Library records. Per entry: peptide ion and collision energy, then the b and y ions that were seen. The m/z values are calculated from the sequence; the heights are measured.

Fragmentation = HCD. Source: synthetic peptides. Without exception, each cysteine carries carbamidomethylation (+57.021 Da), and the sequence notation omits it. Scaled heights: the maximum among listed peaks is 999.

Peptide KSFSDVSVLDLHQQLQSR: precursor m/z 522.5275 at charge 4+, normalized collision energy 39
175.119: 721 = y1+
216.134: 130 = b2+
262.151: 167 = y2+
337.189: 74 = y8+++
363.203: 92 = b3+
390.210: 259 = y3+
448.738: 777 = y7++
450.235: 148 = b4+
503.294: 222 = y4+
505.281: 351 = y8++
562.794: 315 = y9++
565.262: 648 = b5+
619.336: 629 = y10++
631.352: 537 = y5+
664.330: 167 = b6+
668.870: 74 = y11++
712.386: 148 = y12++
751.362: 185 = b7+
759.411: 999 = y6+
850.430: 92 = b8+
896.470: 518 = y7+
913.476: 111 = b16++
1009.554: 130 = y8+
1124.581: 167 = y9+

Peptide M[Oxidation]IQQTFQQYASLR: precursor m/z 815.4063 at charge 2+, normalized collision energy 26
175.119: 666 = y1+
261.127: 714 = b2+
288.203: 238 = y2+
375.235: 714 = y3+
389.185: 666 = b3+
446.272: 428 = y4+
517.244: 238 = b4+
609.336: 428 = y5+
618.292: 238 = b5+
685.347: 285 = y11++
737.394: 666 = y6+
865.453: 761 = y7+
893.419: 95 = b7+
1012.521: 809 = y8+
1021.477: 143 = b8+
1113.569: 999 = y9+
1241.627: 999 = y10+
1255.578: 190 = b10+
1369.686: 714 = y11+
1482.770: 95 = y12+

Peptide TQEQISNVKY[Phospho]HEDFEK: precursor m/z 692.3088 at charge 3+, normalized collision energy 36
147.113: 529 = y1+
230.114: 999 = b2+
276.155: 230 = y2+
359.156: 220 = b3+
423.224: 390 = y3+
487.215: 30 = b4+
538.251: 320 = y4+
588.242: 230 = y8++
637.776: 200 = y9++
667.293: 200 = y5+
694.798: 270 = y10++
738.314: 669 = y11++
794.856: 410 = y12++
804.352: 370 = y6+
923.406: 120 = y14++
1047.382: 460 = y7+
1175.477: 340 = y8+
1274.545: 60 = y9+
1475.620: 110 = y11+

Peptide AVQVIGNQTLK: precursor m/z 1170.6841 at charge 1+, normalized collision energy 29
299.171: 440 = b3+
398.240: 669 = b4+
489.303: 230 = y4+
511.324: 260 = b5+
568.345: 70 = b6+
603.346: 230 = y5+
660.367: 999 = y6+
682.388: 110 = b7+
773.452: 480 = y7+
810.447: 280 = b8+
872.520: 270 = y8+
911.495: 260 = b9+
1000.579: 160 = y9+
1024.579: 120 = b10+

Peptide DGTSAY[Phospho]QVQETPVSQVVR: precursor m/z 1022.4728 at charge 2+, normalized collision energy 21
175.119: 120 = y1+
274.187: 80 = y2+
373.256: 80 = y3+
501.314: 70 = y4+
588.346: 240 = y5+
675.202: 100 = b6+
784.468: 999 = y7+
803.261: 130 = b7+
806.890: 20 = y13++
842.409: 30 = y14++
885.515: 599 = y8+
885.925: 140 = y15++
902.329: 390 = b8+
936.449: 30 = y16++
964.959: 30 = y17++
1014.558: 310 = y9+
1030.388: 190 = b9+
1142.616: 559 = y10+
1159.430: 330 = b10+
1241.685: 220 = y11+
1260.478: 440 = b11+
1369.743: 130 = y12+
1456.599: 110 = b13+
1612.773: 80 = y13+
1671.690: 30 = b15+

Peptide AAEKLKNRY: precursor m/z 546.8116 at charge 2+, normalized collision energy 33
143.081: 210 = b2+
182.081: 200 = y1+
272.124: 100 = b3+
400.219: 50 = b4+
411.253: 400 = y6++
452.225: 250 = y3+
456.275: 100 = b8++
475.775: 340 = y7++
511.293: 400 = y8++
513.303: 200 = b5+
580.320: 709 = y4+
693.404: 999 = y5+
821.499: 370 = y6+
950.542: 200 = y7+

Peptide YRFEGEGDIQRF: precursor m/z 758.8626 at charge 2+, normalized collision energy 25
320.172: 120 = b2+
322.187: 30 = y2+
467.240: 30 = b3+
563.330: 999 = y4+
596.283: 290 = b4+
676.323: 410 = b11++
677.331: 30 = y11++
735.378: 280 = y6+
782.347: 210 = b6+
921.442: 300 = y8+
954.395: 989 = b8+
1050.485: 80 = y9+
1067.479: 120 = b9+
1197.553: 230 = y10+

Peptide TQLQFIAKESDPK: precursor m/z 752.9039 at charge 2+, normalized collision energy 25
147.113: 30 = y1+
230.114: 210 = b2+
244.166: 999 = y2+
343.198: 60 = b3+
446.225: 40 = y4+
471.256: 50 = b4+
517.779: 20 = y9++
618.325: 30 = b5+
638.351: 110 = y11++
703.362: 50 = y6+
774.399: 70 = y7+
802.446: 30 = b7+
887.483: 60 = y8+
930.541: 20 = b8+
1034.552: 150 = y9+
1059.583: 40 = b9+
1162.610: 90 = y10+
1261.642: 759 = b11+
1275.694: 80 = y11+

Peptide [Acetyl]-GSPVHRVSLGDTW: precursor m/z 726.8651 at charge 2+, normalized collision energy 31
187.071: 40 = b2+
205.097: 410 = y1+
284.124: 130 = b3+
306.145: 410 = y2+
338.680: 40 = b6++
383.193: 90 = b4+
388.214: 50 = b7++
421.172: 10 = y3+
431.730: 230 = b8++
478.193: 20 = y4+
488.272: 70 = b9++
516.783: 100 = b10++
520.251: 90 = b5+
535.773: 110 = y9++
574.296: 999 = b11++
585.307: 10 = y10++
624.820: 350 = b12++
633.833: 220 = y11++
676.353: 190 = b6+
677.349: 100 = y12++
678.309: 30 = y6+
775.421: 130 = b7+
777.378: 10 = y7+
862.453: 150 = b8+
933.479: 210 = y8+
975.537: 140 = b9+
1032.558: 90 = b10+
1070.538: 300 = y9+
1147.585: 430 = b11+
1169.606: 80 = y10+
1248.633: 80 = b12+
1266.659: 70 = y11+

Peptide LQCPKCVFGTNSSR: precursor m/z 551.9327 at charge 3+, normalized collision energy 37
175.119: 989 = y1+
232.117: 80 = y4++
242.150: 360 = b2+
262.151: 40 = y2+
349.183: 120 = y3+
402.181: 100 = b3+
463.226: 240 = y4+
564.274: 180 = y5+
578.282: 100 = y10++
621.295: 899 = y6+
626.809: 80 = y11++
627.328: 70 = b5+
706.824: 70 = y12++
768.363: 999 = y7+
787.359: 90 = b6+
867.432: 220 = y8+
886.427: 60 = b7+
1027.463: 320 = y9+
1155.557: 90 = y10+
1252.610: 70 = y11+

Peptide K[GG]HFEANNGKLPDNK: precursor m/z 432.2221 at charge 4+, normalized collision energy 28
147.113: 120 = y1+
190.606: 20 = b2++
237.121: 90 = y4++
261.156: 999 = y2+
293.663: 60 = y5++
328.661: 10 = b4++
357.711: 20 = y6++
364.180: 20 = b5++
376.183: 60 = y3+
380.204: 70 = b2+
386.222: 50 = y7++
443.243: 80 = y8++
449.561: 100 = y12+++
473.235: 859 = y4+
478.223: 90 = b7++
489.244: 40 = b12+++
495.248: 330 = y13+++
500.265: 80 = y9++
527.273: 70 = b3+
535.783: 230 = y10++
586.320: 370 = y5+
600.304: 200 = y11++
627.323: 40 = b10++
673.839: 330 = y12++
714.414: 40 = y6+
727.352: 60 = b5+
733.363: 40 = b12++
742.368: 180 = y13++
771.436: 40 = y7+
841.395: 40 = b6+
885.479: 20 = y8+
955.438: 50 = b7+
999.522: 20 = y9+
1012.460: 20 = b8+
1070.559: 20 = y10+

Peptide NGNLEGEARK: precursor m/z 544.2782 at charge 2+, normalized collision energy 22
147.113: 170 = y1+
172.072: 180 = b2+
286.115: 450 = b3+
374.251: 310 = y3+
399.199: 360 = b4+
458.746: 450 = y8++
471.225: 80 = b9++
487.257: 509 = y9++
503.294: 60 = y4+
528.241: 300 = b5+
560.315: 999 = y5+
689.358: 959 = y6+
714.305: 100 = b7+
802.442: 470 = y7+
916.485: 100 = y8+
941.444: 110 = b9+

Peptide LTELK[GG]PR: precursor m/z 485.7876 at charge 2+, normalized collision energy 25
175.119: 60 = y1+
215.139: 370 = b2+
272.172: 420 = y2+
314.200: 50 = y4++
344.182: 140 = b3+
378.722: 110 = y5++
429.246: 230 = y6++
514.310: 350 = y3+
627.394: 420 = y4+
699.404: 150 = b5+
756.436: 999 = y5+
857.484: 400 = y6+

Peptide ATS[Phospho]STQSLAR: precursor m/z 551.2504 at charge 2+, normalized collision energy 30
173.092: 619 = b2+
175.119: 300 = y1+
246.156: 370 = y2+
287.669: 40 = y5++
338.193: 30 = y6++
340.090: 160 = b3+
359.240: 250 = y3+
446.272: 999 = y4+
515.732: 150 = y9++
574.331: 949 = y5+
675.378: 819 = y6+
762.410: 779 = y7+
929.409: 889 = y8+